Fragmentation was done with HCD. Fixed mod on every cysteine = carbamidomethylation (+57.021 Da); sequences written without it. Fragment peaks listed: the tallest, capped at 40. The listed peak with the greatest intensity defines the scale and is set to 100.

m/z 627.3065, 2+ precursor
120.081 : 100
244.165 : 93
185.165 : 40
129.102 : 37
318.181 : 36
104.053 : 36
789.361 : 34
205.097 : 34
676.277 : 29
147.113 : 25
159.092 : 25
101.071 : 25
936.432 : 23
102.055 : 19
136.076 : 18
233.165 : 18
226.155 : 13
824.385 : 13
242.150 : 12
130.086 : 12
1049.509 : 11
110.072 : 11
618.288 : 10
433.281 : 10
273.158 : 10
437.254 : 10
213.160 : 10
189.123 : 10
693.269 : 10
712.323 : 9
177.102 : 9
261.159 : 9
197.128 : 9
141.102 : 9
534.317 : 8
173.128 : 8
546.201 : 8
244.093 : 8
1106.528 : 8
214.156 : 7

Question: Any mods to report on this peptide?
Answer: No, none to report.

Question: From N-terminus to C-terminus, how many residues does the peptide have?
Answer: Peptide length = 11 residues.

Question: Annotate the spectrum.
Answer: 147.113 [y1+ +K], 244.165 [y2+ +P], 676.277 [y6+], 789.361 [y7+ +L], 936.432 [y8+ +F], 1049.509 [y9+ +L], 1106.528 [y10+ +G], 205.097 [b2+ +FG], 318.181 [b3+ +L], 129.102 [y1-H2O+], 130.086 [y1-NH3+], 226.155 [y2-H2O+], 177.102 [a2+], 233.165 [internal-LF-CO], 261.159 [internal-LF], 120.081 [imm(F)]

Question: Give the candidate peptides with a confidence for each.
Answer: FGLFLSDDDPK, secure, 99%

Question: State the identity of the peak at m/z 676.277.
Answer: m/z 676.277, ion y6+, the last 6 residues (SDDDPK), charge 1+.

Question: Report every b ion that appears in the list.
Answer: b2 and b3.